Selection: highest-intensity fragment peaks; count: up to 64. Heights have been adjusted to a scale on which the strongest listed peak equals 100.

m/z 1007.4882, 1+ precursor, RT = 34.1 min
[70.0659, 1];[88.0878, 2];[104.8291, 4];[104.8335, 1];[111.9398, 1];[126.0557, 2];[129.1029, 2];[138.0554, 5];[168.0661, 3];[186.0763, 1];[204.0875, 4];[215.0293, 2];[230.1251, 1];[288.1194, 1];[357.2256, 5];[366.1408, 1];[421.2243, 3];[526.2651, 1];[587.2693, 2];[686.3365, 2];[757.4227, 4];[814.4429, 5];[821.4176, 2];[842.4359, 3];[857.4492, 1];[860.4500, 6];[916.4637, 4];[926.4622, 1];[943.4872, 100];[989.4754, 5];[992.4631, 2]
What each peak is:
y(3)	421.2243
y(7)	821.4176
b(6)	587.2693
b(7)	686.3365
b(8)	842.4359
y(3)-CH4SO	357.2256
y(7)-CH4SO	757.4227
a(8)	814.4429
prec-CH4SO	943.4872
prec-H2O	989.4754
Suggested sequence: GEITGEVRM(ox)
Confidence: tentative, 55%
Competing matches: GELTGEVRM(ox) (speculative, 35%)

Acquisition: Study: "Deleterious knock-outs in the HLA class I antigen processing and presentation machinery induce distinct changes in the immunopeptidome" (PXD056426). The material is from Homo sapiens. Recorded for this sample: strain: HAP1; material: cultured cells; extract: HLA class I immunopeptides (W6/32 immunoprecipitation). The peptides were not produced by a protease digestion step. Acquisition details: instrument Q Exactive HF, fragmentation HCD.